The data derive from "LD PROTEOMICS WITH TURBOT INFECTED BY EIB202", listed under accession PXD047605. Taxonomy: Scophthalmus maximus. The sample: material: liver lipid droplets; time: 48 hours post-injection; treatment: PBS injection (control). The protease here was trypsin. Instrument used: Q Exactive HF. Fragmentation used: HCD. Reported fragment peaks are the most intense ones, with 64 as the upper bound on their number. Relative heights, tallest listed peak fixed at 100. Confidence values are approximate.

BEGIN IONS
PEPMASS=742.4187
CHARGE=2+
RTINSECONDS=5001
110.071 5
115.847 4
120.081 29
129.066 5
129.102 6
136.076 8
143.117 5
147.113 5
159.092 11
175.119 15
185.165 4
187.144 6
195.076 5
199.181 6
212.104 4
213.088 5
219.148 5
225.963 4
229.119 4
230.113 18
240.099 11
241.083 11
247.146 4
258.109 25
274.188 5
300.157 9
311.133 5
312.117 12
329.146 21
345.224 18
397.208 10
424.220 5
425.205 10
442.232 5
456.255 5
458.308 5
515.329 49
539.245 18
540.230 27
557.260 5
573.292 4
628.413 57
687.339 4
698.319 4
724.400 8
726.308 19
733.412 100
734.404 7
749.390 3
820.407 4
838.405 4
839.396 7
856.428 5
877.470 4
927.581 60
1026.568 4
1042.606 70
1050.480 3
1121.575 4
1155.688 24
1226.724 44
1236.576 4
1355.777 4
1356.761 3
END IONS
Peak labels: 175.119 -> y1 | 274.188 -> y2 | 345.224 -> y3 | 458.308 -> y4 | 515.329 -> y5 | 628.413 -> y6 | 927.581 -> y8 | 1042.606 -> y9 | 1155.688 -> y10 | 1226.724 -> y11 | 1355.777 -> y12 | 258.109 -> b2 | 329.146 -> b3 | 442.232 -> b4 | 557.260 -> b5 | 856.428 -> b7 | 240.099 -> b2-H2O | 241.083 -> b2-NH3 | 311.133 -> b3-H2O | 312.117 -> b3-NH3 | 424.220 -> b4-H2O | 425.205 -> b4-NH3 | 539.245 -> b5-H2O | 540.230 -> b5-NH3 | 726.308 -> b6-NH3 | 838.405 -> b7-H2O | 839.396 -> b7-NH3 | 230.113 -> a2 | 733.412 -> parent-H2O++ | 229.119 -> LD internal | 300.157 -> ALD internal | 159.092 -> W immonium
Proposed peptide: QEALDWLLGLAVR (0.99)
Formula: C68H110N18O19
Calculated mass: 1482.8195 Da
Precursor mass error: +2.3 ppm
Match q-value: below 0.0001
Neutral mass: 1482.823 Da
Order taken from the database: W6-L7